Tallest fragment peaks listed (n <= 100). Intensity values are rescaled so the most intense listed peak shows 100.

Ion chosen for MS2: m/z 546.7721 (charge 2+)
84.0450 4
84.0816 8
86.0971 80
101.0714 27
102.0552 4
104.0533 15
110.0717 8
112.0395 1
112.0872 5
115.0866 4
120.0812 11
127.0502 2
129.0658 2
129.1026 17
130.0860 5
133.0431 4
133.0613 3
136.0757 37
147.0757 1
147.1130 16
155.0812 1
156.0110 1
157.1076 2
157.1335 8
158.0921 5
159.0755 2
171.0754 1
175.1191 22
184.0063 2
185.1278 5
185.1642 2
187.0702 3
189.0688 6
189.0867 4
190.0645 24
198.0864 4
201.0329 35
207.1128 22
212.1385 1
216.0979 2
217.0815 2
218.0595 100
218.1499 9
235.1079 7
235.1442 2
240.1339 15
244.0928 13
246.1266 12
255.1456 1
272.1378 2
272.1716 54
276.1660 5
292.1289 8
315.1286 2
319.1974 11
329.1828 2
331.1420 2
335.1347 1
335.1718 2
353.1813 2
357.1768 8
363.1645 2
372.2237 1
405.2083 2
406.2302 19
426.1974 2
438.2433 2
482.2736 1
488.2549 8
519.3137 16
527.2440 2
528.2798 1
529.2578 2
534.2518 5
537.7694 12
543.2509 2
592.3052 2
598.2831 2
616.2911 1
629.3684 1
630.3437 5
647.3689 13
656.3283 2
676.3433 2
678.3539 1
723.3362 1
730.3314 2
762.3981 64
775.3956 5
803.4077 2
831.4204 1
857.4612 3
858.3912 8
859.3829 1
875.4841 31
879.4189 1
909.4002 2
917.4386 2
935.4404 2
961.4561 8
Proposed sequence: GC[Carbamidomethyl]IDQLSTAK
Probability correct: 0.99
Other possibilities: none
PTMs: carbamidomethylation on C2; Formula: C44H77N13O17S; Precursor error: +1.4 ppm; Intensity explained: 55%; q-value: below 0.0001; Protein match: Dipeptidyl-peptidase (MXAN_3774, Q1D5W7); Position in protein: 97-106; Species: Myxococcus xanthus; Stretches of unproven order: G1-C2
Fragment annotation:
  218.0595 b2
  86.0971 Imm-L/I
  762.3981 y7
  875.4841 y8
  101.0714 Imm-Q
  190.0645 a2
  406.2302 y4
  129.1026 y1-18
  519.3137 y5
  147.1130 y1
  244.0928 DQ internal
  647.3689 y6
  537.7694 p-18(2+)
  319.1974 y3
  218.1499 y2
  84.0816 Imm-K-17
  357.1768 IDQ internal
  630.3437 y6-17
  130.0860 y1-17
  189.0867 ST internal
  133.0431 Imm-C(cam)
  84.0450 Imm-Q-17
  331.1420 b3
  216.0979 DQ-28 internal
  438.2433 y8(2+)
  329.1828 QLS internal
  171.0754 ST-18 internal
  629.3684 y6-18
Probably mixed in: YAGAIDDDPR (2+, m/z 546.75): y1 175.1191, b2 235.1079, y2 272.1716, b3 292.1289, b4 363.1645, y6 730.3314, y8 858.3912

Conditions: The sample is from Myxococcus xanthus DK 1622. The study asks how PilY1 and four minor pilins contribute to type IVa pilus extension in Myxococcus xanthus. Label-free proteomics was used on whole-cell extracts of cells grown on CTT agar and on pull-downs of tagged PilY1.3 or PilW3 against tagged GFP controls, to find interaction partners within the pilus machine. The sample: strain: DK1622 derivative. Protease used: trypsin. The instrument in this experiment was Q Exactive.